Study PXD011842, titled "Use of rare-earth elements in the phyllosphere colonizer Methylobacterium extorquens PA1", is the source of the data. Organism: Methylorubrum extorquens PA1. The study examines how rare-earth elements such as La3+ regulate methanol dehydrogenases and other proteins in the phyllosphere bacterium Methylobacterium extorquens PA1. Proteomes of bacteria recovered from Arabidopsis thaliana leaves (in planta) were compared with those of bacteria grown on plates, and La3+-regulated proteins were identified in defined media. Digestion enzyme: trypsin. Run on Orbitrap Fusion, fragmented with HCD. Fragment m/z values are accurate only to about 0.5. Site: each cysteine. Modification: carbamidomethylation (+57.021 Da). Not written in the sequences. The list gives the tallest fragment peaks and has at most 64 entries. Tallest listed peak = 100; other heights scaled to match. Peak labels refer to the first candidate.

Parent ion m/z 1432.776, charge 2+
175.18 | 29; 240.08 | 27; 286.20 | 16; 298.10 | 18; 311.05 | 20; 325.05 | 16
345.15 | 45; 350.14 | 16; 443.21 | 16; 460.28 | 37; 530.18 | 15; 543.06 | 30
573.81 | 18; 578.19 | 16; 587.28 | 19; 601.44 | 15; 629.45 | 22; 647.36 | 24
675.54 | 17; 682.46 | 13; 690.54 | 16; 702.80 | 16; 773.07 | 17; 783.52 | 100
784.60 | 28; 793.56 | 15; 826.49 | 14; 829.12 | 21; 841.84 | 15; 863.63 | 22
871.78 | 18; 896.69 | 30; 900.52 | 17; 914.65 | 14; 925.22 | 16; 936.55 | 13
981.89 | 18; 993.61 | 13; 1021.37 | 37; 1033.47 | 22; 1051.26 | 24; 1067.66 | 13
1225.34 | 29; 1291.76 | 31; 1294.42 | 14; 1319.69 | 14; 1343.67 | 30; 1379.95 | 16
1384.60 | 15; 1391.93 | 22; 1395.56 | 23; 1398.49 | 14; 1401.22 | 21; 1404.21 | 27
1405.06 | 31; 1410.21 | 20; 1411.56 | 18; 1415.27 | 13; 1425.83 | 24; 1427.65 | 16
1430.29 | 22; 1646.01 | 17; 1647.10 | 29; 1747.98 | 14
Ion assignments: y1 175.18; y3 345.15; b3 350.14; y4-NH3 443.21; y4 460.28; b5 578.19; b6-H2O 647.36; y7 783.52; y7+i 784.60; b8 863.63; y8 896.69; y22²⁺ 1051.26; y17 1646.01
Peptide candidates:
- AYDLDSVVADVAPAVGPGTAVLPILN[+0.9840]GLR: 0.90
Theoretical neutral mass: 2863.5331 Da
Observed mass: 2863.537 Da
Residues the ladder does not order: A1-D3, L4-D5, S6-V7, A9-A12, P13-V21, P23-L25, G27-L28